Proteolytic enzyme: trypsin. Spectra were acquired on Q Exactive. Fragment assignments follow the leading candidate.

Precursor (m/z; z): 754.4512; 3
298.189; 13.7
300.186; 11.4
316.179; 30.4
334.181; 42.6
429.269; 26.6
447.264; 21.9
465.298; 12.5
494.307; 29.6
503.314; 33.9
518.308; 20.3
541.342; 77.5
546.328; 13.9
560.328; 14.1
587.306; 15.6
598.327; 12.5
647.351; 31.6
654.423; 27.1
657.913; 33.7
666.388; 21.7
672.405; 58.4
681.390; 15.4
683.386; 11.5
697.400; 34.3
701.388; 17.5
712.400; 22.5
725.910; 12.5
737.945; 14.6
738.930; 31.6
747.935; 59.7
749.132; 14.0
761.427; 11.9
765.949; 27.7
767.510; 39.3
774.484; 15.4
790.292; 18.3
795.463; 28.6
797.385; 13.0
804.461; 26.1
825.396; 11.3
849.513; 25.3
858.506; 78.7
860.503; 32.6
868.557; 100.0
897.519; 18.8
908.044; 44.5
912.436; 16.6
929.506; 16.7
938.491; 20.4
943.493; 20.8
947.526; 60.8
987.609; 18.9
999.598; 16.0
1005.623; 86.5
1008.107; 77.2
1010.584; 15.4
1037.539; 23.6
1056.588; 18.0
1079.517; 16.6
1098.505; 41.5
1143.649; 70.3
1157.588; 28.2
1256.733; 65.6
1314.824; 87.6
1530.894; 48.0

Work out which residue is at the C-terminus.
It is lysine (K).

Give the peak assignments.
ion	m/z
y5	541.342
y6 +L	654.423
y7 +L	767.510
y8 +T	868.557
y9 +H	1005.623
y9²⁺	503.314
y12 +PVI	1314.824
y12²⁺	657.913
y14 +SE	1530.894
y14²⁺	765.949
y15²⁺ +K(+57.02)	858.506
y16²⁺ +V	908.044
y18²⁺ +SL	1008.107
y18³⁺	672.405
b3 +FVS	334.181
b4 +L	447.264
b5 +V	546.328
b8 +K(+57.02)SE	947.526
b10 +PV	1143.649
b11 +I	1256.733
b12²⁺ +H	697.400
b13²⁺ +T	747.935
b14²⁺ +L	804.461
y9-H2O	987.609
y9-H2O²⁺	494.307
y15-H2O²⁺	849.513
y18-NH3²⁺	999.598
b8-H2O	929.506
b13-H2O²⁺	738.930
b14-H2O²⁺	795.463

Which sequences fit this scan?
FVSLVK(+57.02)SEPVIHTLLPLSPK (prob. 0.90)